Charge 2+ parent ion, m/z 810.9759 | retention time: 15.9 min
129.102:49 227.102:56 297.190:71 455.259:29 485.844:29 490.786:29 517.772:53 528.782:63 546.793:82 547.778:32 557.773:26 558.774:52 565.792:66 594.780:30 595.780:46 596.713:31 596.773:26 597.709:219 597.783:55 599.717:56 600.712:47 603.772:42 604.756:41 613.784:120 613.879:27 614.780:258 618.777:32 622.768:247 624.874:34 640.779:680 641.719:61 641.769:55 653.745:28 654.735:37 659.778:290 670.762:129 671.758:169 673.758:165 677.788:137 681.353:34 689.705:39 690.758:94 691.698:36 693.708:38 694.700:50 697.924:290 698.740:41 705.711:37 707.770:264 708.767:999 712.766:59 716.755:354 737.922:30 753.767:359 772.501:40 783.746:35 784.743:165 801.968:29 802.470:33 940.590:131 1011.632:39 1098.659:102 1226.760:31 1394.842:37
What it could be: {"PEPAKSAPAPKKGSKK": 0.90}
Elemental formula: C72H125N21O21
Theoretical neutral mass: 1619.9359 Da
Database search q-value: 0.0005
Precursor neutral mass: 1619.937 Da
Residues the ladder does not order: P1-E2, P3-A4, P8-A9, P10-K15
Explained peaks:
mz,ion
129.102,y1-H2O
227.102,b2
613.879,y12++
681.353,b7
697.924,y14++
737.922,b15++
772.501,y7
801.968,prec-H2O++
802.470,prec-H2O++ isotope
940.590,y9
1011.632,y10
1098.659,y11
1226.760,y12
1394.842,y14

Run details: The sample was taken from Homo sapiens. HLA class I (W6/32) and class II (Tü39, L243) peptide complexes immunoaffinity purified from tissue; peptides analysed by reversed-phase nanoLC-MS/MS on LTQ Orbitrap, five technical replicates per sample; Proteome Discoverer search, unspecific cleavage, 5% FDR. Sample details: material: tumor tissue; clinical group: clear cell renal cell carcinoma; extract: HLA class II peptides (Tü39 and L243 immunoprecipitation). No enzymatic digestion preceded the measurement of these peptides. The fragmentation method was HCD, and the measurements were made on LTQ Orbitrap.